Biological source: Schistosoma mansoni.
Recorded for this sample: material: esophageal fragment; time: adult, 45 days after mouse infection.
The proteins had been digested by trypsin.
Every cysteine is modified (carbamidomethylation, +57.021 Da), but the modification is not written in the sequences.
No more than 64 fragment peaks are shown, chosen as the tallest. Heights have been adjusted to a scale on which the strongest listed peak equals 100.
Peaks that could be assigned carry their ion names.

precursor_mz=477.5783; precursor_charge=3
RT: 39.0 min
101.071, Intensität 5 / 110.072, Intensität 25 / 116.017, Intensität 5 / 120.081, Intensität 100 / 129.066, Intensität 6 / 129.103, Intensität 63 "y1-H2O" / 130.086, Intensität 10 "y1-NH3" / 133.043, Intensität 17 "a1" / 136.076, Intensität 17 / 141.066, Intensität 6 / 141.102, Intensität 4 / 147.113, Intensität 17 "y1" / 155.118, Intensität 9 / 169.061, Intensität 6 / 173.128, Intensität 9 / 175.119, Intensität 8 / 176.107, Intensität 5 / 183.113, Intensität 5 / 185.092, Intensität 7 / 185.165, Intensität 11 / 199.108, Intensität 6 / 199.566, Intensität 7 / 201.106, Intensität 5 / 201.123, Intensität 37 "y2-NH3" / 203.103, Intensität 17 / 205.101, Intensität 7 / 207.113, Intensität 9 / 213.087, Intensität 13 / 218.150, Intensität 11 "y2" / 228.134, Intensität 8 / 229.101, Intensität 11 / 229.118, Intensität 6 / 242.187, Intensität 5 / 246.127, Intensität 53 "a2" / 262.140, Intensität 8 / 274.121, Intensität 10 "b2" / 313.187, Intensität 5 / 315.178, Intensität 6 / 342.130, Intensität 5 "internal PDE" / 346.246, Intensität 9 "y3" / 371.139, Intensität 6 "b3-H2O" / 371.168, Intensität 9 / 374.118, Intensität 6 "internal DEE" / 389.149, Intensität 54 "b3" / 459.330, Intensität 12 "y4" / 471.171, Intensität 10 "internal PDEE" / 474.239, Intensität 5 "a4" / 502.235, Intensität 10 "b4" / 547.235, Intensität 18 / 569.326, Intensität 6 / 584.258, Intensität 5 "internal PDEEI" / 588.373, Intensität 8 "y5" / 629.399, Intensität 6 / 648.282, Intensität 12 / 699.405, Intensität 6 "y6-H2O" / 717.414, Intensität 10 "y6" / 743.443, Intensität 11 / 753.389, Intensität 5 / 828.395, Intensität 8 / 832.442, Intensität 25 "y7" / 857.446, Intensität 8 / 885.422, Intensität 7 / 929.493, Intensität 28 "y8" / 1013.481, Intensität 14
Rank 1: CLDIPDEEIKAK
Posterior probability: 99%
PTMs: only the fixed ones; Molecular formula: C61H103N15O22S; Monoisotopic mass: 1429.7123 Da; Bond coverage: 10 of 11; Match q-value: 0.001; Observed mass: 1429.713 Da; Order taken from the database: C1-L2